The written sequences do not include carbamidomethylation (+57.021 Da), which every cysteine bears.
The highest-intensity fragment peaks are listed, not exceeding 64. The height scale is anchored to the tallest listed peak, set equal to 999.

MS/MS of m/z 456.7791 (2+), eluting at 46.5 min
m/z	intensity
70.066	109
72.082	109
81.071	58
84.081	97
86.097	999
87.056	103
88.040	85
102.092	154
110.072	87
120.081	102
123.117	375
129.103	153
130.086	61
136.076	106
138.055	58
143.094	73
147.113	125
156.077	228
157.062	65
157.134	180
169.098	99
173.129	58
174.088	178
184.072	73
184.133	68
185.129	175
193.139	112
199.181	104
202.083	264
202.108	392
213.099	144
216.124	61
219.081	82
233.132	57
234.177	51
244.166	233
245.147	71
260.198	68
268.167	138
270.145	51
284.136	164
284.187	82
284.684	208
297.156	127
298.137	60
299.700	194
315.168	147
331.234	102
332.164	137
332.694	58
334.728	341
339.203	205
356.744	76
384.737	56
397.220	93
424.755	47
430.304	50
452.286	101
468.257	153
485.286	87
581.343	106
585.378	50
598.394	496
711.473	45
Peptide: NSLPAVALK
Estimated probability: 0.99
Alternative assignments: none in contention
Mods: none
Monoisotopic mass: 911.5440 Da
Mass error: -0.4 ppm
Matched intensity: 45%
Backbone bonds with an ion: 6 of 8
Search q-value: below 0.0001
From protein: Coatomer subunit alpha (CPC23, D8LL95)
Labelled peaks:
70.066  Imm-P
72.082  Imm-V
84.081  Imm-K-NH3
86.097  Imm-L/I
87.056  a1+
129.103  y1-H2O+
130.086  y1-NH3+
147.113  y1+
174.088  a2+
184.072  b2-H2O+
202.083  b2+
260.198  y2+
268.167  int(PAV)
297.156  b3-H2O+
298.137  b3-NH3+
299.700  y6++
315.168  b3+
331.234  y3+
339.203  int(PAVA)
430.304  y4+
452.286  int(PAVAL)
598.394  y6+
711.473  y7+

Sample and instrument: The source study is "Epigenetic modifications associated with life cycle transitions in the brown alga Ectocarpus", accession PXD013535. The sample material stems from Ectocarpus siliculosus. Sample details: strain: Ec32; material: histones from isolated nuclei; extract: acid-extracted histones, SDS-PAGE gel band, protease digest. Enzymatic digestion was performed using trypsin. MS/MS on Q Exactive HF-X, fragmentation by HCD.